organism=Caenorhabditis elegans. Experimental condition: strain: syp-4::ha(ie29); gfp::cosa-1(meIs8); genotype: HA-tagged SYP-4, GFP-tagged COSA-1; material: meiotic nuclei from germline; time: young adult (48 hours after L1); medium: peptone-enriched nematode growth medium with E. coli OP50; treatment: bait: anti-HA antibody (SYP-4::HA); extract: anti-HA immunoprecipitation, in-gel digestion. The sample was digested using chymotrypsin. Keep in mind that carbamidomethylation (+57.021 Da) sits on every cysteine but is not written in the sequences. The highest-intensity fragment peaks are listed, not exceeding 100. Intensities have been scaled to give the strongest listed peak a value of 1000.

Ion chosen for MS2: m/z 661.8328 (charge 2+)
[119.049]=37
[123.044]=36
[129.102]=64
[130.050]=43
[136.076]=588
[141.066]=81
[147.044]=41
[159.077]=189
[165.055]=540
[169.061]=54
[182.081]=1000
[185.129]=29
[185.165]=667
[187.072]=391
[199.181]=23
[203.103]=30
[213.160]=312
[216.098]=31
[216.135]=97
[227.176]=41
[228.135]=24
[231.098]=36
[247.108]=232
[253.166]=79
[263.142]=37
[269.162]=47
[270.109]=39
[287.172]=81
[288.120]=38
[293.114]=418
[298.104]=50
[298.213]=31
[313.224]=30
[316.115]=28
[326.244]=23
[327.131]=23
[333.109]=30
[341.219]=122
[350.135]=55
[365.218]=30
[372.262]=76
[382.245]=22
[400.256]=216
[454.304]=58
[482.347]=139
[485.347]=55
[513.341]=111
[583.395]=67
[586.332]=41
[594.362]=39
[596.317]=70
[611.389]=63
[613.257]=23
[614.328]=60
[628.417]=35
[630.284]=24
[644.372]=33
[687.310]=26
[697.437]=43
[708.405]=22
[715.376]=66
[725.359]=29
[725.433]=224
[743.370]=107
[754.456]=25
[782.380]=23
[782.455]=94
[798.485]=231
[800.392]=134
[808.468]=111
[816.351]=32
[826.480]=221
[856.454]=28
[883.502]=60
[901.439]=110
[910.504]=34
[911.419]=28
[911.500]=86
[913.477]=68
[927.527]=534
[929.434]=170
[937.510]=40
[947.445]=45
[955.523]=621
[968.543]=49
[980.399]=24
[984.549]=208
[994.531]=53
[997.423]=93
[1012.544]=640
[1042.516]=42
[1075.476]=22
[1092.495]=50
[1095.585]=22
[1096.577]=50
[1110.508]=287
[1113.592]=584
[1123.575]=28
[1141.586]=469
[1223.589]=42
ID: VIIRENTEGEY (80%); alternatively VLIRENTEGEY (15%)
The sequence fits with Ile and with Leu.
Peak annotations for the first candidate: 136.076 imm Y, 159.077 EG-28 internal, 169.061 EG-18 internal, 182.081 y1, 185.165 a2, 187.072 EG internal, 199.181 II-28 internal, 203.103 TE-28 internal, 213.160 b2, 216.098 NT internal, 227.176 II internal, 231.098 TE internal, 270.109 TEG-18 internal, 288.120 TEG internal, 293.114 y2-18, 298.104 EGE-18 internal, 316.115 EGE internal, 326.244 b3, 350.135 y3-18, 482.347 b4, 583.395 a5, 594.362 b5-17, 611.389 b5, 697.437 a6, 708.405 b6-17, 725.433 b6, 798.485 a7, 808.468 b7-18, 826.480 b7, 927.527 a8, 937.510 b8-18, 955.523 b8, 980.399 y8-17, 984.549 a9, 994.531 b9-18, 997.423 y8, 1012.544 b9, 1092.495 y9-18, 1110.508 y9, 1113.592 a10, 1123.575 b10-18, 1141.586 b10, 1223.589 y10